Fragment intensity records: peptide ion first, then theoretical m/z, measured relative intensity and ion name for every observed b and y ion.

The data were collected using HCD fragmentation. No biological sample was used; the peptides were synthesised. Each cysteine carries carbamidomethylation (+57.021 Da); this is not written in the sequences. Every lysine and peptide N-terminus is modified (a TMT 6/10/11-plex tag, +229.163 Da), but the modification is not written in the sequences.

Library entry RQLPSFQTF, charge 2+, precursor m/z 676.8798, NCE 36
[543.82,100.0] [b7++]
[958.57,43.0] [b6]
[406.25,33.0] [b5++]
[166.09,30.0] [y1]
[811.50,28.0] [b5]
[479.79,27.0] [b6++]
[627.41,24.0] [b3]
[1086.63,23.0] [b7]
[267.13,22.0] [y2]
[594.34,17.0] [b8++]
[386.27,15.0] [b1]
[514.33,13.0] [b2]
[362.74,8.0] [b4++]
[726.35,8.0] [y6]
[724.47,3.0] [b4]
[395.19,2.0] [y3]

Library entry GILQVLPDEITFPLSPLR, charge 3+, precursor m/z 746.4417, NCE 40
[641.42,100.0] [b4]
[740.49,53.0] [b5]
[682.42,43.0] [y6]
[513.36,36.0] [b3]
[400.28,26.0] [b2]
[853.57,23.0] [b6]
[930.54,19.0] [y8]
[1384.75,19.0] [y12]
[829.49,15.0] [y7]
[175.12,13.0] [y1]
[472.29,11.0] [y4]
[385.26,9.0] [y3]
[585.37,7.0] [y5]
[1172.67,7.0] [y10]
[1043.62,6.0] [y9]
[287.19,5.0] [b1]
[1065.65,4.0] [b8]
[288.20,2.0] [y2]
[341.72,2.0] [y6++]
[1194.69,2.0] [b9]

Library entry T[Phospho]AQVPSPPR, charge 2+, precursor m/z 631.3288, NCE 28
[553.31,100.0] [y5]
[709.35,68.0] [b4]
[851.47,50.0] [y8]
[411.18,47.0] [b1]
[369.22,40.0] [y3]
[652.38,40.0] [y6]
[610.28,33.0] [b3]
[175.12,14.0] [y1]
[780.44,13.0] [y7]
[482.22,11.0] [b2]
[893.43,11.0] [b6]
[272.17,6.0] [y2]
[456.26,4.0] [y4]

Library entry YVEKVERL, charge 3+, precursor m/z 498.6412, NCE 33
[603.86,100.0] [b6++]
[489.80,70.0] [b4++]
[539.34,63.3] [b5++]
[288.20,30.0] [y2]
[437.29,23.3] [y5++]
[551.35,23.3] [y7++]
[393.23,13.3] [b1]
[492.30,13.3] [b2]
[621.34,10.0] [b3]
[132.10,6.7] [y1]
[501.81,6.7] [y6++]
[516.31,3.3] [y4]

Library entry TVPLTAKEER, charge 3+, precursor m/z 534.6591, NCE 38
[586.85,100.0] [y8++]
[304.16,94.0] [y2]
[430.29,90.0] [b2]
[649.91,86.0] [b8++]
[175.12,64.0] [y1]
[714.43,50.0] [b9++]
[331.22,38.0] [b1]
[636.38,32.0] [y9++]
[585.39,28.0] [b7++]
[640.42,17.0] [b4]
[1172.68,15.0] [y8]
[741.47,7.0] [b5]
[481.78,5.0] [y6++]
[962.55,5.0] [y6]
[861.50,4.0] [y5]
[538.32,3.0] [y7++]
[433.20,2.0] [y3]
[812.51,2.0] [b6]

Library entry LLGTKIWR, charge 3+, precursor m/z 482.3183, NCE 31
[542.88,100.0] [b6++]
[486.34,65.0] [b5++]
[635.92,59.0] [b7++]
[175.12,56.0] [y1]
[551.85,30.0] [y7++]
[343.25,14.0] [b1]
[495.31,12.0] [y6++]
[456.34,7.0] [b2]
[361.20,5.0] [y2]
[513.36,4.0] [b3]
[416.27,2.0] [y4++]
[466.80,2.0] [y5++]
[474.28,2.0] [y3]
[1102.69,2.0] [y7]

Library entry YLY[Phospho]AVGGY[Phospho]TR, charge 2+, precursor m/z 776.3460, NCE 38
[393.23,100.0] [b1]
[175.12,71.0] [y1]
[633.24,67.0] [y5]
[506.32,46.0] [b2]
[820.38,46.0] [b4]
[749.35,44.0] [b3]
[803.34,20.0] [y7]
[919.45,20.0] [b5]
[276.17,18.0] [y2]
[576.22,18.0] [y4]
[732.31,18.0] [y6]
[1033.50,16.0] [b7]
[1159.46,13.0] [y9]
[976.47,10.0] [b6]
[1046.37,10.0] [y8]
[1377.57,6.0] [b9]
[402.18,5.0] [y7++]

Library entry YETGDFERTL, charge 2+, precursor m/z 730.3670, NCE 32
[665.36,100.0] [y5]
[795.37,99.0] [b5]
[614.30,56.0] [b8++]
[389.25,30.0] [y3]
[522.28,28.0] [b2]
[393.23,23.0] [b1]
[233.15,17.0] [y2]
[1071.48,17.0] [b7]
[938.46,15.0] [y8]
[664.82,13.0] [b9++]
[942.44,12.0] [b6]
[1067.50,12.0] [y9]
[680.35,7.0] [b4]
[837.41,7.0] [y7]
[518.29,3.0] [y4]
[132.10,2.0] [y1]
[780.39,2.0] [y6]

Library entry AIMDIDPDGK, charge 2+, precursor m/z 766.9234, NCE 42
[301.21,100.0] [b1]
[433.30,96.0] [y2]
[645.38,74.0] [y4]
[660.36,70.0] [b4]
[414.29,46.0] [b2]
[888.47,23.0] [b6]
[545.33,14.0] [b3]
[376.28,12.0] [y1]
[548.32,7.0] [y3]
[773.44,6.0] [b5]
[760.40,5.0] [y5]
[873.49,3.0] [y6]
[988.51,2.0] [y7]
[1100.55,2.0] [b8]
[1232.64,1.0] [y9]

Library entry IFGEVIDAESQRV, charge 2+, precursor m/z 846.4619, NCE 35
[689.36,100.0] [y6]
[343.25,77.0] [b1]
[1003.57,46.0] [b7]
[676.39,40.0] [b4]
[775.46,38.0] [b5]
[1349.67,35.0] [y12]
[489.28,30.0] [y4]
[490.32,23.0] [b2]
[1202.60,17.0] [y11]
[1203.65,16.0] [b9]
[888.54,15.0] [b6]
[787.92,14.0] [b12++]
[917.47,12.0] [y8]
[1016.54,11.0] [y9]
[547.34,10.0] [b3]
[804.38,10.0] [y7]
[1074.60,9.0] [b8]
[274.19,5.0] [y2]
[1145.58,5.0] [y10]
[402.25,4.0] [y3]
[618.32,4.0] [y5]
[1290.68,3.0] [b10]
[1418.74,1.0] [b11]

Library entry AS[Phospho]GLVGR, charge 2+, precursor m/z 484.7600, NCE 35
[175.12,100.0] [y1]
[501.31,64.0] [y5]
[232.14,36.0] [y2]
[331.21,28.0] [y3]
[638.31,25.0] [b4]
[301.21,23.0] [b1]
[737.38,14.0] [b5]
[468.21,11.0] [b2]
[794.40,9.0] [b6]